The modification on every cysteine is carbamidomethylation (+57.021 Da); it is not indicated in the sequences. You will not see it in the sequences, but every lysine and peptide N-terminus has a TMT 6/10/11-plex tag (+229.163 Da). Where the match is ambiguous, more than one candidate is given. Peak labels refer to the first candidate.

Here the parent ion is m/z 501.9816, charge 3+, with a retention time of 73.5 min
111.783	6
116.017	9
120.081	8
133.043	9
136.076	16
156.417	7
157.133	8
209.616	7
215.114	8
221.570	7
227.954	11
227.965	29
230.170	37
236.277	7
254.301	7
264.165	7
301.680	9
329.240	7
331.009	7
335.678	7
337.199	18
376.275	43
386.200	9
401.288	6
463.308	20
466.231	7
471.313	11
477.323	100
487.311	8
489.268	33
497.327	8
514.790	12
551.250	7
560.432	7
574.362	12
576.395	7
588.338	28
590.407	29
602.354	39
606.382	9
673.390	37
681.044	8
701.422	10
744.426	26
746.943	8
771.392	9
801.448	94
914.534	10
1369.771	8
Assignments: 133.043 (Imm-C(cam)), 230.170 (tag ion), 329.240 (b1), 376.275 (y1), 477.323 (y2), 489.268 (b2), 574.362 (a3), 590.407 (y3), 602.354 (b3), 673.390 (b4), 744.426 (b5), 801.448 (b6), 914.534 (b7)
Shortlist:
1) VCLAAGLITK, probability 99%
Theoretical neutral mass: 1502.9260 Da
Precursor error: -2.0 ppm
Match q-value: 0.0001

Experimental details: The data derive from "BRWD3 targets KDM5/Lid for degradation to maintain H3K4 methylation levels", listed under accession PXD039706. The sample was sourced from Drosophila melanogaster. Experimental condition: material: embryos; time: 18-24 h after egg laying; extract: anti-HA immunoprecipitation; mixed conditions: BRWD3-HA IP and Oregon-R control IP, 3 replicates each. Proteolysis was carried out with trypsin. Run on Orbitrap Fusion, fragmented with HCD.